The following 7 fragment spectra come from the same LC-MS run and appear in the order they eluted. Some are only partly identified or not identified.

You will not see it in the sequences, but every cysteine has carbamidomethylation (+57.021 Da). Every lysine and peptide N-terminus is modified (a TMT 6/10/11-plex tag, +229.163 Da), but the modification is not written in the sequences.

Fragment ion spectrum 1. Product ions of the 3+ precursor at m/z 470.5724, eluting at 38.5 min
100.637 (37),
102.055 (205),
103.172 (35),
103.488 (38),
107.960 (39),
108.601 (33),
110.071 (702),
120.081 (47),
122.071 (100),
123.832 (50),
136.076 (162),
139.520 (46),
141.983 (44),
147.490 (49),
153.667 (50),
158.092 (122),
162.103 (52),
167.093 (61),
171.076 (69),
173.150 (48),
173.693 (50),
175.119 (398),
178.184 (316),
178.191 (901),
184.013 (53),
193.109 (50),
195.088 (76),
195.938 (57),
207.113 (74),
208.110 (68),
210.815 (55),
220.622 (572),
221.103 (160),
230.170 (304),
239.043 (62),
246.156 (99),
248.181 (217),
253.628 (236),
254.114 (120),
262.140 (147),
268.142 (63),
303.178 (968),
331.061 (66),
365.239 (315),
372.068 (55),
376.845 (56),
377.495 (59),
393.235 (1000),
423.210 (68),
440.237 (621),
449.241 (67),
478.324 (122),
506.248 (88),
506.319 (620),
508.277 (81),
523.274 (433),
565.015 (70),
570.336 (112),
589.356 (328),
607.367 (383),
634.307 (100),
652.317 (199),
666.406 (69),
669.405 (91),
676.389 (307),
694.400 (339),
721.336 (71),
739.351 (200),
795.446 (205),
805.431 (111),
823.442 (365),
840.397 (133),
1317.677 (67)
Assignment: YLTSEM[Oxidation]HGAR
Certainty: 0.99
Alternatives: nothing close
Molecular formula: C57[13C]4H97N16[15N]O19S | Intensity explained: 69% | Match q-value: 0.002 | Source protein: von Willebrand factor (VWF, P04275) | Residues whose order the peaks leave open: none
Fragment annotation: 175.119 is y1; 246.156 is y2; 303.178 is y3; 440.237 is y4; 220.622 is y4²⁺; 393.235 is b1; 506.319 is b2; 607.367 is b3; 694.400 is b4; 823.442 is b5; 158.092 is y1-NH3; 423.210 is y4-NH3; 523.274 is y5-CH4SO; 652.317 is y6-CH4SO; 739.351 is y7-CH4SO; 840.397 is y8-CH4SO; 589.356 is b3-H2O; 676.389 is b4-H2O; 805.431 is b5-H2O; 365.239 is a1; 478.324 is a2; 666.406 is a4; 795.446 is a5; 449.241 is p-CH4SO³⁺; 167.093 is int. HG-CO; 195.088 is int. HG; 102.055 is immonium E; 110.071 is immonium H; 136.076 is immonium Y; 230.170 is cleaved tag

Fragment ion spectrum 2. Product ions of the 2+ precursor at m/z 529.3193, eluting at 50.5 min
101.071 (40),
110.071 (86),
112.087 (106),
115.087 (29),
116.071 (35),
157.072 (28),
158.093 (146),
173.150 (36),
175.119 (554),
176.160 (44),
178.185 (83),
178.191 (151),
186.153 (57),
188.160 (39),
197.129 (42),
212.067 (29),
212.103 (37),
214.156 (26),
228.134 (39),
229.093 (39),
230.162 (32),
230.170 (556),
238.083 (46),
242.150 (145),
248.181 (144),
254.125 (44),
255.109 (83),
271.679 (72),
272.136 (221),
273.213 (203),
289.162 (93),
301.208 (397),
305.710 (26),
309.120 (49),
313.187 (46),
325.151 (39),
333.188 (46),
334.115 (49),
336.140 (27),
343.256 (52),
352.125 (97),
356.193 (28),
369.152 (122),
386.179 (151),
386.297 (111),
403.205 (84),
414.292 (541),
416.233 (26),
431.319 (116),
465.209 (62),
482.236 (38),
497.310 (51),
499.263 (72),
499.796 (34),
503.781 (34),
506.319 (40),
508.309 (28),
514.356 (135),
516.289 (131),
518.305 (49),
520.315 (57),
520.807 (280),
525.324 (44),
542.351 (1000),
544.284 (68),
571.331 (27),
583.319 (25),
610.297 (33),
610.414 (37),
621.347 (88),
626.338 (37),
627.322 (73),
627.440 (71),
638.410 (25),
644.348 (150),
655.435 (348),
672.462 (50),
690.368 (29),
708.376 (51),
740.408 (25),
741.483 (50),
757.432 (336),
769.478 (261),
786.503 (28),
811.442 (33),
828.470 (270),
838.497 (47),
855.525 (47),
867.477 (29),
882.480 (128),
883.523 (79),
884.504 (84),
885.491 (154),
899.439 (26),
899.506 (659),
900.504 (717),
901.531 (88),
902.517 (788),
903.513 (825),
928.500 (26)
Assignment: ALQLNNR
Certainty: 0.99
Alternatives: nothing close
Molecular formula: C42[13C]4H81N14[15N]O13 | Intensity explained: 51% | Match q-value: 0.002 | Residues whose order the peaks leave open: none
Fragment annotation: 175.119 is y1; 289.162 is y2; 403.205 is y3; 516.289 is y4; 644.348 is y5; 757.432 is y6; 301.208 is b1; 414.292 is b2; 542.351 is b3; 655.435 is b4; 769.478 is b5; 883.523 is b6; 158.093 is y1-NH3; 272.136 is y2-NH3; 386.179 is y3-NH3; 499.263 is y4-NH3; 627.322 is y5-NH3; 740.408 is y6-NH3; 525.324 is b3-NH3; 638.410 is b4-NH3; 273.213 is a1; 386.297 is a2; 514.356 is a3; 627.440 is a4; 741.483 is a5; 855.525 is a6; 520.315 is p-H2O²⁺; 520.807 is p-NH3²⁺; 214.156 is int. LQ-CO; 228.134 is int. LN; 229.093 is int. NN; 242.150 is int. LQ; 356.193 is int. QLN; 101.071 is immonium Q; 112.087 is immonium R-NH3; 230.170 is cleaved tag

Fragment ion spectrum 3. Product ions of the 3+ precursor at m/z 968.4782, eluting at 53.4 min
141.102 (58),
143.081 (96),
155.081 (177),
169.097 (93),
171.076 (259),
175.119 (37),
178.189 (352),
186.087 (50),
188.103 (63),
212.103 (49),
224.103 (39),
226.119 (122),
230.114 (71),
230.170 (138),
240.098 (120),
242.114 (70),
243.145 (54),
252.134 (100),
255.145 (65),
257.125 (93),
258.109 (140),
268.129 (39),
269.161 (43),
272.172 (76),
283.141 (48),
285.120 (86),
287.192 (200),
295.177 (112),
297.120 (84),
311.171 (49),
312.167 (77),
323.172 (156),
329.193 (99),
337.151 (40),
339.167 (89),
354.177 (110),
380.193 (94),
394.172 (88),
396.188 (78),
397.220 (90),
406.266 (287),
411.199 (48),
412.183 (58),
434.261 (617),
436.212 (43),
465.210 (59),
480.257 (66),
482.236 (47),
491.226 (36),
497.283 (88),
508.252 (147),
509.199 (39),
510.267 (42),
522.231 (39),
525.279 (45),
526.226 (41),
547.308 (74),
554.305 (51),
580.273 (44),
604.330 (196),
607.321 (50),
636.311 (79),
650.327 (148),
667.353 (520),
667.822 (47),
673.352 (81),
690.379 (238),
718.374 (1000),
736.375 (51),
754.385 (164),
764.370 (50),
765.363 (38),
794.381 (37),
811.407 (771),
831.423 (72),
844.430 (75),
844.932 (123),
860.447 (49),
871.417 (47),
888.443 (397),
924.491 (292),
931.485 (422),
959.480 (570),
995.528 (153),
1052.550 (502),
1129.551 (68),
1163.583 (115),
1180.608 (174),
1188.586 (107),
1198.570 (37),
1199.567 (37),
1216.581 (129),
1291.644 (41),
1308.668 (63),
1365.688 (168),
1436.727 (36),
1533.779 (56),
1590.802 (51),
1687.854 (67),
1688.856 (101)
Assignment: GFP[Oxidation]GNP[Oxidation]GAP[Oxidation]GSPGPAGQQGAIGSP[Oxidation]GPAGPR
Certainty: 0.75
Alternatives: nothing close
Fragment annotation: 175.119 is y1; 272.172 is y2; 329.193 is y3; 497.283 is y5; 554.305 is y6; 667.353 is y7; 754.385 is y8; 811.407 is y9; 924.491 is y10; 995.528 is y11; 1052.550 is y12; 1180.608 is y13; 1308.668 is y14; 1365.688 is y15; 1436.727 is y16; 1533.779 is y17; 1590.802 is y18; 1687.854 is y19; 844.430 is y19²⁺; 287.192 is b1; 434.261 is b2; 547.308 is b3; 604.330 is b4; 718.374 is b5; 831.423 is b6; 888.443 is b7; 959.480 is b8; 1129.551 is b10; 1216.581 is b11; 255.145 is y2-NH3; 312.167 is y3-NH3; 480.257 is y5-NH3; 650.327 is y7-NH3; 736.375 is y8-H2O; 794.381 is y9-NH3; 1163.583 is y13-NH3; 1291.644 is y14-NH3; 871.417 is b7-NH3; 1198.570 is b11-H2O; 406.266 is a2; 690.379 is a5; 860.447 is a7; 931.485 is a8; 1188.586 is a11; 141.102 is int. PA-CO; 143.081 is int. P[Oxidation]G-CO; 155.081 is int. PG; 169.097 is int. PA; 171.076 is int. P[Oxidation]G; 186.087 is int. GQ; 226.119 is int. GPA; 240.098 is int. P[Oxidation]GS-H2O; 242.114 is int. P[Oxidation]GA; 252.134 is int. PGP; 257.125 is int. QQ; 258.109 is int. P[Oxidation]GS; 268.129 is int. P[Oxidation]GP; 283.141 is int. GPAG; 285.120 is int. P[Oxidation]GN; 323.172 is int. PGPA; 339.167 is int. SPGP; 354.177 is int. PAGQ; 380.193 is int. PGPAG; 396.188 is int. P[Oxidation]GPAG; 412.183 is int. P[Oxidation]GAP[Oxidation]G; 482.236 is int. PAGQQ; 508.252 is int. PGPAGQ; 526.226 is int. P[Oxidation]GNP[Oxidation]GA; 230.170 is cleaved tag; 844.932 is y19²⁺ isotope; 1199.567 is b11-H2O isotope; 1688.856 is y19 isotope

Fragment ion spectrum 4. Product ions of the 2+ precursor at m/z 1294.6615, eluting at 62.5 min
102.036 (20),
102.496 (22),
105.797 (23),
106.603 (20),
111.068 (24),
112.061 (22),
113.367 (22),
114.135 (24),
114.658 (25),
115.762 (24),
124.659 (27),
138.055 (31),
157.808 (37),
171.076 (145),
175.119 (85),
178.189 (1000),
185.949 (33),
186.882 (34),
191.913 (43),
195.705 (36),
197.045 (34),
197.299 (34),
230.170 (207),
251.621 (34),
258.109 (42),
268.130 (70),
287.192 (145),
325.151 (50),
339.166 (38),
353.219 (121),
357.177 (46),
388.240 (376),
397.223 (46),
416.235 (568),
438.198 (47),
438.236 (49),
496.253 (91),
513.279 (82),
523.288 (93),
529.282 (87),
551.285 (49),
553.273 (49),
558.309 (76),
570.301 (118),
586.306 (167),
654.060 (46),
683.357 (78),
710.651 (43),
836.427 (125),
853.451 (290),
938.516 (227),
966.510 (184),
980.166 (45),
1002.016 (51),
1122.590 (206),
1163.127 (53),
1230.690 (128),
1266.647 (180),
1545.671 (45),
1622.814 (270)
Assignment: no reliable match

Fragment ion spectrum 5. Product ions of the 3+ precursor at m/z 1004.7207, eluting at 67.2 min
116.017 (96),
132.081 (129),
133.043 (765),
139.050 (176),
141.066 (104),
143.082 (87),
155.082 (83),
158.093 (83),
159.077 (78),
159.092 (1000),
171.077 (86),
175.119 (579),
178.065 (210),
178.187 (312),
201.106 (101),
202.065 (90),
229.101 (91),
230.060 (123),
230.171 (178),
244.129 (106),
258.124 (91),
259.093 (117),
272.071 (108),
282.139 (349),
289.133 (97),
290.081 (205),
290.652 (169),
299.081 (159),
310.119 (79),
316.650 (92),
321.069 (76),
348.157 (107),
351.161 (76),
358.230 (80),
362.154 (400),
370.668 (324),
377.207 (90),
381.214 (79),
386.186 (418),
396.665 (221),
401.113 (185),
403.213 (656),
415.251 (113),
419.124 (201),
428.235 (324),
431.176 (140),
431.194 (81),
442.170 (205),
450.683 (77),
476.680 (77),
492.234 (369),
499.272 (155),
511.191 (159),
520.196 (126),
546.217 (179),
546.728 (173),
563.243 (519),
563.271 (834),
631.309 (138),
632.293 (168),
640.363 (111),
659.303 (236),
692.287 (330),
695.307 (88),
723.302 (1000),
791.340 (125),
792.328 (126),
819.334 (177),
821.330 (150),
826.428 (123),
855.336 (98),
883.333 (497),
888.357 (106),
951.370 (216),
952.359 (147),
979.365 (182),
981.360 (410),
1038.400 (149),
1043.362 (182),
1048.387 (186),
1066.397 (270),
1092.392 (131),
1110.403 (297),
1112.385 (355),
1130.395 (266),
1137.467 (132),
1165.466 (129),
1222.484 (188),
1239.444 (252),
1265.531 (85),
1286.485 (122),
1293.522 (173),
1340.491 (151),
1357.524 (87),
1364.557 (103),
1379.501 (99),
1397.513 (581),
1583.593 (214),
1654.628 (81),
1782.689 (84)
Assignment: M[Oxidation]DACCCSVGAAWGTEECEECPMR selected as M+1
Certainty: 0.99
Alternatives: nothing close
Molecular formula: C114[13C]4H184N33[15N]O44S7 | Intensity explained: 70% | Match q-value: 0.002 | Source protein: Fibrillin-1 (FBN1, P35555) | Residues whose order the peaks leave open: P21-M22
Fragment annotation: 175.119 is y1; 403.213 is y3; 563.243 is y4; 692.287 is y5; 821.330 is y6; 981.360 is y7; 1110.403 is y8; 1239.444 is y9; 1340.491 is y10; 1397.513 is y11; 1583.593 is y12; 1654.628 is y13; 1782.689 is y15; 377.207 is b1; 492.234 is b2; 563.271 is b3; 723.302 is b4; 883.333 is b5; 1043.362 is b6; 1130.395 is b7; 1286.485 is b9; 1357.524 is b10; 158.093 is y1-NH3; 289.133 is y2-NH3; 386.186 is y3-NH3; 546.217 is y4-NH3; 1092.392 is y8-H2O; 1379.501 is y11-H2O; 428.235 is b2-CH4SO; 499.272 is b3-CH4SO; 659.303 is b4-CH4SO; 819.334 is b5-CH4SO; 979.365 is b6-CH4SO; 1066.397 is b7-CH4SO; 1112.385 is b7-H2O; 1165.466 is b8-CH4SO; 1222.484 is b9-CH4SO; 1293.522 is b10-CH4SO; 1364.557 is b11-CH4SO; 695.307 is a4; 855.336 is a5; 141.066 is int. GT-H2O; 143.082 is int. AA; 159.077 is int. GT; 201.106 is int. PM-CO; 229.101 is int. PM; 244.129 is int. SVG; 258.124 is int. AW; 259.093 is int. EE; 272.071 is int. EC-H2O; 290.081 is int. EC; 321.069 is int. CC; 401.113 is int. EEC-H2O; 419.124 is int. EEC; 133.043 is immonium C(cam); 159.092 is immonium W; 230.171 is cleaved tag

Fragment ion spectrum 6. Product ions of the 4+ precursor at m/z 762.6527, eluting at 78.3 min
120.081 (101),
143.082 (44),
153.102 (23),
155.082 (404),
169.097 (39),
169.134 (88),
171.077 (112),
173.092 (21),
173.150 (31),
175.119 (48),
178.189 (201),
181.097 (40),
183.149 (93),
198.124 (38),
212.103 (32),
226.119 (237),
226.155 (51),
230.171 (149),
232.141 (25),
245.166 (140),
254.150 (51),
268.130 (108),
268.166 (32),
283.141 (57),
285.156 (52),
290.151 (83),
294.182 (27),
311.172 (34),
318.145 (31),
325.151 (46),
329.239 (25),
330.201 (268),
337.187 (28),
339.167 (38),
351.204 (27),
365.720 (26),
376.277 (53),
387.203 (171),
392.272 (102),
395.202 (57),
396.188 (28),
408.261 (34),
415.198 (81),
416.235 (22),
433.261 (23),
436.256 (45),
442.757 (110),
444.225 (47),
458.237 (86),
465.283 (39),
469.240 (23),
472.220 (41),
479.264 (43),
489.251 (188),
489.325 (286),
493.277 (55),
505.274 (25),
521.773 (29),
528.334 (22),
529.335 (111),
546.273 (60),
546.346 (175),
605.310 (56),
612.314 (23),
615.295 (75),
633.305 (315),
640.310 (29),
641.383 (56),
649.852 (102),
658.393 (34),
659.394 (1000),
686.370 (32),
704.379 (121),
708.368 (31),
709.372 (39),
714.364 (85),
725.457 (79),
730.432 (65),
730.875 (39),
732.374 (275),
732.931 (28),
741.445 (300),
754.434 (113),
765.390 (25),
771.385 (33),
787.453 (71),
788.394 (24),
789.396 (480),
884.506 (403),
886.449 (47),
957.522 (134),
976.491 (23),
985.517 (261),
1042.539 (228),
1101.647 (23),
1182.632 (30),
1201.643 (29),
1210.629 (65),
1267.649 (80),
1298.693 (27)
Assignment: GSDGSVGPVGPAGPIGSAGPP[Oxidation]GFPGAP[Oxidation]GP[Oxidation]K
Certainty: 0.70
Alternatives: nothing close
Fragment annotation: 376.277 is y1; 489.325 is y2; 245.166 is y2²⁺; 546.346 is y3; 659.394 is y4; 330.201 is y4²⁺; 730.432 is y5; 365.720 is y5²⁺; 787.453 is y6; 884.506 is y7; 442.757 is y7²⁺; 1201.643 is y10; 1298.693 is y11; 649.852 is y11²⁺; 489.251 is b3; 546.273 is b4; 633.305 is b5; 732.374 is b6; 789.396 is b7; 886.449 is b8; 985.517 is b9; 1042.539 is b10; 1210.629 is b12; 1267.649 is b13; 528.334 is y3-H2O; 641.383 is y4-H2O; 615.295 is b5-H2O; 714.364 is b6-H2O; 771.385 is b7-H2O; 605.310 is a5; 704.379 is a6; 957.522 is a9; 1182.632 is a12; 143.082 is int. P[Oxidation]G-CO; 155.082 is int. GP; 169.097 is int. PA; 171.077 is int. P[Oxidation]G; 226.119 is int. GPA; 254.150 is int. VGP; 268.130 is int. GPP[Oxidation]; 268.166 is int. GPI; 283.141 is int. GPAG; 311.172 is int. GPVG; 318.145 is int. P[Oxidation]GF; 325.151 is int. GPP[Oxidation]G; 339.167 is int. AGPP[Oxidation]; 351.204 is int. PVGP; 396.188 is int. PGAP[Oxidation]G; 415.198 is int. PP[Oxidation]GF; 436.256 is int. PAGPI; 472.220 is int. P[Oxidation]GFPG; 479.264 is int. PVGPAG; 493.277 is int. PAGPIG; 120.081 is immonium F; 230.171 is cleaved tag

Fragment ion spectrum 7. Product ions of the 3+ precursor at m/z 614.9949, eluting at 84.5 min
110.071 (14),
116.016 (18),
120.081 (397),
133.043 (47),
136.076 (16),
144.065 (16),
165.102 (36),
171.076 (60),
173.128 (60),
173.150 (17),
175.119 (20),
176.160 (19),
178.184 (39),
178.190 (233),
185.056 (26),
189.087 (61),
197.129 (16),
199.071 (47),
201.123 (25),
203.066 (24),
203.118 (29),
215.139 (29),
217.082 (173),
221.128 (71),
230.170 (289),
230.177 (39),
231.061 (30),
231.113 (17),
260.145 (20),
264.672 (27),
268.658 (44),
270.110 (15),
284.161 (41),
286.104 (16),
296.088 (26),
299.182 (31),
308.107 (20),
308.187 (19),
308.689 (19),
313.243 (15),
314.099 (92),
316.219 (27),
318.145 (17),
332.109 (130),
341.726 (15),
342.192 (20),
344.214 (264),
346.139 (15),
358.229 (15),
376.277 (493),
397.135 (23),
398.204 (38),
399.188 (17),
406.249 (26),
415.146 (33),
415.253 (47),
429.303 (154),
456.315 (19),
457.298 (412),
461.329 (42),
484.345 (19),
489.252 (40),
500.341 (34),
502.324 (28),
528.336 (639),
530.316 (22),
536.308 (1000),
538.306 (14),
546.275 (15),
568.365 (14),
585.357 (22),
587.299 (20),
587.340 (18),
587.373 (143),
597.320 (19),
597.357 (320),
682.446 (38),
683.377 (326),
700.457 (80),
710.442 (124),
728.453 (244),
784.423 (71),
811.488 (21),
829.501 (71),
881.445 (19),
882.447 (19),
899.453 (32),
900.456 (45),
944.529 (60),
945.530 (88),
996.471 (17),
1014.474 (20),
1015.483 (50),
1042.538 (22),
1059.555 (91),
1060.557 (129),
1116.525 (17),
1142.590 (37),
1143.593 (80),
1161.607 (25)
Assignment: NIASITDDTFCK
Certainty: 0.99
Alternatives: nothing close
Molecular formula: C74[13C]8H133N17[15N]2O26S | Intensity explained: 75% | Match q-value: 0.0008 | Source protein: Mimecan (OGN, P20774) | Residues whose order the peaks leave open: S4-I5
Fragment annotation: 376.277 is y1; 536.308 is y2; 268.658 is y2²⁺; 683.377 is y3; 342.192 is y3²⁺; 784.423 is y4; 899.453 is y5; 1014.474 is y6; 344.214 is b1; 457.298 is b2; 528.336 is b3; 728.453 is b5; 829.501 is b6; 944.529 is b7; 1059.555 is b8; 260.145 is y2-NH3²⁺; 881.445 is y5-H2O; 996.471 is y6-H2O; 597.357 is b4-H2O; 710.442 is b5-H2O; 811.488 is b6-H2O; 1142.590 is b9-H2O; 316.219 is a1; 429.303 is a2; 500.341 is a3; 700.457 is a5; 173.128 is int. SI-CO; 189.087 is int. TD-CO; 197.129 is int. IT-H2O; 199.071 is int. TD-H2O; 201.123 is int. SI; 203.066 is int. DD-CO; 215.139 is int. IT; 217.082 is int. TD; 231.061 is int. DD; 308.107 is int. FC; 314.099 is int. TDD-H2O; 332.109 is int. TDD; 120.081 is immonium F; 133.043 is immonium C(cam); 230.170 is cleaved tag; 882.447 is y5-H2O isotope

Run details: The material is from Homo sapiens. Proteolysis was carried out with trypsin. Fragmentation by HCD; spectra measured on Q Exactive.